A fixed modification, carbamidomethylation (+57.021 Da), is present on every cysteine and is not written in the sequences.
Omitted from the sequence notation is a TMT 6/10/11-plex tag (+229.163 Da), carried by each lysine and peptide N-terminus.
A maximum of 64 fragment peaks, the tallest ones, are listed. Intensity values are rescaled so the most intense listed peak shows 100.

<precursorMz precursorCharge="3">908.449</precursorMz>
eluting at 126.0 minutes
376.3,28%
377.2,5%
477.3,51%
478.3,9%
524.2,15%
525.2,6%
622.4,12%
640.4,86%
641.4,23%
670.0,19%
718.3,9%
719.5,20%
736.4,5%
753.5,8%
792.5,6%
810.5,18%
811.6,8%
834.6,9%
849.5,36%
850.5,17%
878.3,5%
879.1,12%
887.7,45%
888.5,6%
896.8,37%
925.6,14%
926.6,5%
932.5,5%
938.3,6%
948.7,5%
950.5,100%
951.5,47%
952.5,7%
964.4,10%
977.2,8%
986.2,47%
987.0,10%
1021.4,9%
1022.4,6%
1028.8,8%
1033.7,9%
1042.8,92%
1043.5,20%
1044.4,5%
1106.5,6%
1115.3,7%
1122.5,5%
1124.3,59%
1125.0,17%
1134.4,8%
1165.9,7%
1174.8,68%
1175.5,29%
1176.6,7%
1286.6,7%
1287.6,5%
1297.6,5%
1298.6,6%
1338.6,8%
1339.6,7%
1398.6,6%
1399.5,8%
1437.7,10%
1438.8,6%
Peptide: YMPDLTPQYVDDMDGLYTK
Probability correct: 0.99
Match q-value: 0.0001
From protein: Polynucleotide 5'-hydroxyl-kinase NOL9 (NOL9, Q5SY16)
Protein positions: 441-459
Order not shown by the fragments: Y1-M2, P3-L5, P7-Q8
Explained peaks: [(376.3, "y1"), (477.3, "y2"), (478.3, "y2 M+1"), (524.2, "b2"), (525.2, "b2 M+1"), (622.4, "y3-18"), (640.4, "y3"), (641.4, "y3 M+1"), (670.0, "b9(2+)"), (718.3, "b4-18"), (719.5, "b10(2+)"), (753.5, "y4"), (792.5, "y5-18"), (810.5, "y5"), (811.6, "y5 M+1"), (834.6, "b12(2+)"), (849.5, "b5"), (850.5, "b5 M+1"), (887.7, "y13(2+)"), (925.6, "y6"), (926.6, "y6 M+1"), (932.5, "b6-18"), (950.5, "b6"), (951.5, "b6 M+1"), (986.2, "b15(2+)"), (1033.7, "b16-18(2+)"), (1042.8, "b16(2+)"), (1124.3, "b17(2+)"), (1174.8, "b18(2+)"), (1175.5, "b8"), (1176.6, "b8 M+1"), (1286.6, "y9"), (1287.6, "y9 M+1"), (1338.6, "b9"), (1339.6, "b9 M+1"), (1437.7, "b10"), (1438.8, "b10 M+1")]

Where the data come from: Organism(s): Homo sapiens. Conditions of this sample: fraction: 5. Proteolysis: trypsin. Which instrument and fragmentation? Orbitrap Fusion Lumos and CID. Fragment m/z values are accurate only to about 0.5.